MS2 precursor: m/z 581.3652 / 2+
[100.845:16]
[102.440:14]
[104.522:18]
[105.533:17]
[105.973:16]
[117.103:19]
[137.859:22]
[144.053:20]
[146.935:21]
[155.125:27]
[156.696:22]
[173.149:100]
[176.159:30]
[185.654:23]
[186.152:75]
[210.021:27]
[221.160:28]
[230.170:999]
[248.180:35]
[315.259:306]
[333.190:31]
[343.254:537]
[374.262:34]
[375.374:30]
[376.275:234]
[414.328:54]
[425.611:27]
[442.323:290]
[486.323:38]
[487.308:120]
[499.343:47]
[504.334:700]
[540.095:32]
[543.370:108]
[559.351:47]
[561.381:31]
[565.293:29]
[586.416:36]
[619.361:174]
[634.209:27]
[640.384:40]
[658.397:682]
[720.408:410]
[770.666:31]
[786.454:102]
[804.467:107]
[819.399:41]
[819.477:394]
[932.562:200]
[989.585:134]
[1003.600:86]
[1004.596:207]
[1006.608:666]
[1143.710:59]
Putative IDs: {"(+229.16)-IVTDAGK(+229.16)": 0.75}
Fragment ions:
230.170 → whole tag
315.259 → a1
343.254 → b1
376.275 → y1
414.328 → a2
442.323 → b2
486.323 → y3-H2O
487.308 → y3-NH3
504.334 → y3
543.370 → b3
619.361 → y4
640.384 → b4-H2O
658.397 → b4
720.408 → y5
786.454 → b6
819.477 → y6

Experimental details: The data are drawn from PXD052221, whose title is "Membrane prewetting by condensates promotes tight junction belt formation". Organism: Canis lupus familiaris. Protease: trypsin. What were the spectra measured on? Orbitrap Fusion Lumos.